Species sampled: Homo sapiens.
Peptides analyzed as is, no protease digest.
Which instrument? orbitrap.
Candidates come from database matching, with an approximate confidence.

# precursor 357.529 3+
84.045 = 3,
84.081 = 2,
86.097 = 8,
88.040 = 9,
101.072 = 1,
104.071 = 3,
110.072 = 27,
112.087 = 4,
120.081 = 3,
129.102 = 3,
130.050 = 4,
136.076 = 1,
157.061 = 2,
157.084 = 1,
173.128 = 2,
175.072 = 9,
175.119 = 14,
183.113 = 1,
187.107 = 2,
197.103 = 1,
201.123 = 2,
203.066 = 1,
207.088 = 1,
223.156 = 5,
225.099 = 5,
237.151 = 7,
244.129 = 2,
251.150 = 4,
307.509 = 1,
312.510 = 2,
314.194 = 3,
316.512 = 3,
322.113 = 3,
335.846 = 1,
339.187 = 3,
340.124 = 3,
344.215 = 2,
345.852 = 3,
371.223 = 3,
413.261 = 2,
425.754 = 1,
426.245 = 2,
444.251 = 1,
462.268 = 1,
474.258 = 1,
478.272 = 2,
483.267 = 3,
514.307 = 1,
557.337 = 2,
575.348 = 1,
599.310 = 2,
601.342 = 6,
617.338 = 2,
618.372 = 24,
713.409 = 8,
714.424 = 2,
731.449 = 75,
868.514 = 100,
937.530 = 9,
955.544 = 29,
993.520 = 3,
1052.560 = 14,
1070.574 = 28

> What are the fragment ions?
{"175.119": "y1 +R", "618.372": "y5", "731.449": "y6 +L", "868.514": "y7 +H", "955.544": "y8 +S", "478.272": "y8²⁺", "203.066": "b2 +DS", "340.124": "b3 +H", "314.194": "y2-NH3", "413.261": "y3-NH3", "514.307": "y4-NH3", "601.342": "y5-NH3", "714.424": "y6-NH3", "425.754": "y7-H2O²⁺", "426.245": "y7-NH3²⁺", "937.530": "y8-H2O", "322.113": "b3-H2O", "88.040": "a1", "175.072": "a2", "1070.574": "precursor", "173.128": "int LS-CO", "183.113": "int LS-H2O", "197.103": "int SH-CO", "201.123": "int LS", "207.088": "int SH-H2O", "223.156": "int HL-CO", "225.099": "int SH", "251.150": "int HL", "86.097": "imm. L/I", "110.072": "imm. H", "112.087": "imm. R-NH3"}

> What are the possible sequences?
DSHLSTVRR (0.99)

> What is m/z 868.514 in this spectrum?
The annotation at m/z 868.514 is y7, which stands for the last 7 residues (HLSTVRR), charge 1+.

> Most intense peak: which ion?
m/z 868.514 represents y7, namely the last 7 residues (HLSTVRR), charge 1+.

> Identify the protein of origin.
Midasin (MDN1, Q9NU22), residues 2448 to 2456.